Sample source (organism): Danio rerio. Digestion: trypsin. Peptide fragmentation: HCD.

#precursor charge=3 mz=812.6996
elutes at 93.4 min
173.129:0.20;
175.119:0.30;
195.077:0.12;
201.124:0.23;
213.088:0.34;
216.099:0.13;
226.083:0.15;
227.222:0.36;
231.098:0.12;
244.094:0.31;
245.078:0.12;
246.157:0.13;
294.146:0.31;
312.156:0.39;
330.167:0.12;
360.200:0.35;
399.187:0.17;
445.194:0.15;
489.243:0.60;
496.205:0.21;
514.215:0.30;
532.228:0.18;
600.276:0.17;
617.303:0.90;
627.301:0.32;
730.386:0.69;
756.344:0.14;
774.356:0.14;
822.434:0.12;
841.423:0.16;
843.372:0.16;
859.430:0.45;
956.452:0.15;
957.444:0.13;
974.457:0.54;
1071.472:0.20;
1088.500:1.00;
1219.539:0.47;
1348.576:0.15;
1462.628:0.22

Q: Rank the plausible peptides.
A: ETVSDLESINEMNDELQENAR
P(correct): 99%
Lower-ranked matches: none in contention

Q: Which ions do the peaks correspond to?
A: int(TV-CO) 173.129, y1 175.119, int(TV) 201.124, b2-H2O 213.088, int(NE-CO) 216.099, int(NE-H2O) 226.083, b2 231.098, int(NE) 244.094, int(DE) 245.078, y2 246.157, b3-H2O 312.156, b3 330.167, y3 360.200, b4-H2O 399.187, int(SDLE) 445.194, y4 489.243, b5-H2O 514.215, b5 532.228, y5-NH3 600.276, y5 617.303, b6-H2O 627.301, y6 730.386, b7-H2O 756.344, b7 774.356, y7-H2O 841.423, b8-H2O 843.372, y7 859.430, b9-H2O 956.452, y10 1219.539, b13 1462.628

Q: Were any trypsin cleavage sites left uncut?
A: It has none.

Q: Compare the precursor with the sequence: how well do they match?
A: The theoretical value, m/z 812.6992, yields a relative error of +0.5 ppm.

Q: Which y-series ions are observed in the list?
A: y1, y2, y3, y4, y5, y6, y7 and y10.